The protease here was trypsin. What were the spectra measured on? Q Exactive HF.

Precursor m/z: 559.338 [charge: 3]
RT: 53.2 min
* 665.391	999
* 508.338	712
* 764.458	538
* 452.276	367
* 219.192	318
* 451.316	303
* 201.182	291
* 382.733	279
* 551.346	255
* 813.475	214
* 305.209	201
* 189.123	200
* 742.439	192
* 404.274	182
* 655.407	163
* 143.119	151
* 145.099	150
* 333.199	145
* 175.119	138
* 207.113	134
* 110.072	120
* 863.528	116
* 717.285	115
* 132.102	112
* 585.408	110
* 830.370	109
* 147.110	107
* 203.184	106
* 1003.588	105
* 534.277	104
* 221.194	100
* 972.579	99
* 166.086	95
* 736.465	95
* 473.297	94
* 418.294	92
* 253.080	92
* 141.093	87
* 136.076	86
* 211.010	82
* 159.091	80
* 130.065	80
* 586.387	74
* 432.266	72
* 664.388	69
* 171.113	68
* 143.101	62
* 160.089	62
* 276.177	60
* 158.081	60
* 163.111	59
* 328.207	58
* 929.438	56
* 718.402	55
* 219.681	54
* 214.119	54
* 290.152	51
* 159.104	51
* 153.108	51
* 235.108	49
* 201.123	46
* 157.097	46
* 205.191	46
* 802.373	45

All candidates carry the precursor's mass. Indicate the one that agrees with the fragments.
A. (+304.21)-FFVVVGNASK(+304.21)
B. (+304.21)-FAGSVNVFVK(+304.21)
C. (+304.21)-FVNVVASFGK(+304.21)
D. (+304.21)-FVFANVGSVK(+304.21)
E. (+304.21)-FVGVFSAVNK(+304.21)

The peptide is (+304.21)-FVNVVASFGK(+304.21) (C).

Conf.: confident, 99%
Ion assignments: y1 +K(+304.21) at 451.316, y2 +G at 508.338, y3 +F at 655.407, y3^2 at 328.207, y4 +S at 742.439, y5 +A at 813.475, b1 +(+304.21)-F at 452.276, b2 +V at 551.346, b3 +N at 665.391, b4 +V at 764.458, b5 +V at 863.528, b7-H2O at 1003.588, a4 at 736.465, VA-CO internal at 143.119, VA internal at 171.113, SF-CO internal at 207.113, VN internal at 214.119, SF internal at 235.108, intact tag at 305.209